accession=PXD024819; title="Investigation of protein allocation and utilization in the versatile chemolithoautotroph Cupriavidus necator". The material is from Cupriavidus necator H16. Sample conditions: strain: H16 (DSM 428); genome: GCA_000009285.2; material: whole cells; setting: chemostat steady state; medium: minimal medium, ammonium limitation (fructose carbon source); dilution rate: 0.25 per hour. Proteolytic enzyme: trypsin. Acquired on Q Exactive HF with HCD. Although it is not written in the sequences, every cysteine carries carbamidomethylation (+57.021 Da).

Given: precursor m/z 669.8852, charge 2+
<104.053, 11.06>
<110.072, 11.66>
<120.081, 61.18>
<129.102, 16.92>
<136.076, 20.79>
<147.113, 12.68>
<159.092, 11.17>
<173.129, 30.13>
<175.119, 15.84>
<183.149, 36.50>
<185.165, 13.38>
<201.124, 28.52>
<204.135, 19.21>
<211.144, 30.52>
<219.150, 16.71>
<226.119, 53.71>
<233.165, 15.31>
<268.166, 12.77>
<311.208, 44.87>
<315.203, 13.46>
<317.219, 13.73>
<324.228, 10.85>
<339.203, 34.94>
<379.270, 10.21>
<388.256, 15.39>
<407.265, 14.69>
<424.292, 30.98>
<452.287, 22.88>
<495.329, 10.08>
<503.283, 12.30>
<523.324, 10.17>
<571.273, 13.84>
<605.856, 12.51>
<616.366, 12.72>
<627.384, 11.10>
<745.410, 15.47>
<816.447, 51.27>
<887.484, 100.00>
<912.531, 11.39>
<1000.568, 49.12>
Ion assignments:
y1-H2O: 129.102
y1: 147.113
int(PL-CO): 183.149
y2: 204.135
int(PL): 211.144
b3: 226.119
int(GPL): 268.166
a4: 311.208
y3: 317.219
int(PLL): 324.228
b4: 339.203
y4: 388.256
a5: 424.292
b5: 452.287
a6: 495.329
y5: 503.283
b6: 523.324
y12 2+: 605.856
y6: 616.366
y7: 745.410
y8: 816.447
y9: 887.484
y10: 1000.568
Best candidate: AGPLLAAEIDALGK
Estimated confidence: 99%
Monoisotopic mass: 1337.7555 Da
Precursor error: +0.3 ppm
Matched intensity: 67%
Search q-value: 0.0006
Observed mass: 1337.756 Da
Termini: one end was not made by the enzyme
Residues the ladder does not order: A1-G2